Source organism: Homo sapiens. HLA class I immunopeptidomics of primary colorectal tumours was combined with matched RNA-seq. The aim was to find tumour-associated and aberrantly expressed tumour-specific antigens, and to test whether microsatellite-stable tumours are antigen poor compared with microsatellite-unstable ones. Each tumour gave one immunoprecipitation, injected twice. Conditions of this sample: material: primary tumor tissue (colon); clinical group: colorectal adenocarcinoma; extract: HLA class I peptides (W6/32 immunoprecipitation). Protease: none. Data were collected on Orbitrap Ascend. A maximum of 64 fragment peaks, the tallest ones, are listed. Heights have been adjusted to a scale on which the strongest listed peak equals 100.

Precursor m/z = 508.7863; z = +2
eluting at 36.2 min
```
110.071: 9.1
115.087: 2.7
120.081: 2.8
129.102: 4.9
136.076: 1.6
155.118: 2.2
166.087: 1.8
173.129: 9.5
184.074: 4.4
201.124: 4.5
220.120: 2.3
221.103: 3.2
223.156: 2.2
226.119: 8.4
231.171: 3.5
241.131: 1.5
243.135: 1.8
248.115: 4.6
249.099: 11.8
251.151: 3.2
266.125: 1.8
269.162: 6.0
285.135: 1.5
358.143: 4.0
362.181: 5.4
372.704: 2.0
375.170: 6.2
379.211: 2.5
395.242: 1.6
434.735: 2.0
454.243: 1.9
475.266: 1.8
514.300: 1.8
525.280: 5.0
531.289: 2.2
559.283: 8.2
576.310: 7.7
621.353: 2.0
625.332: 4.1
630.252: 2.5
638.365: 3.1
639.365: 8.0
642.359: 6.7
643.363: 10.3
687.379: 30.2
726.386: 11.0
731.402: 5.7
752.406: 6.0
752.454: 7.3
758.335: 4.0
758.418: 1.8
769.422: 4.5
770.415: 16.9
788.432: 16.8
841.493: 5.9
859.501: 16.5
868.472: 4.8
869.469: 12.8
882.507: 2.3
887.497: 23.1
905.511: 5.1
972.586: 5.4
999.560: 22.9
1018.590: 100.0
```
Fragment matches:
269.16,y2
454.24,y4
525.28,y5
638.37,y6
266.13,b2
379.21,b3
251.15,y2-H2O
248.12,b2-H2O
249.10,b2-NH3
362.18,b3-NH3
475.27,b4-NH3
110.07,H immonium
Top candidate: QHIIAGQHI (90%)
Modified residues: none
Formula: C45H73N15O12
Matched intensity: 12%
Bonds covered: 5 of 8
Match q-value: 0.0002
From protein: Stabilin-1 (STAB1, Q9NY15)
Neutral mass: 1015.558 Da
Stretches of unproven order: Q1-H2, G6-Q7, H8-I9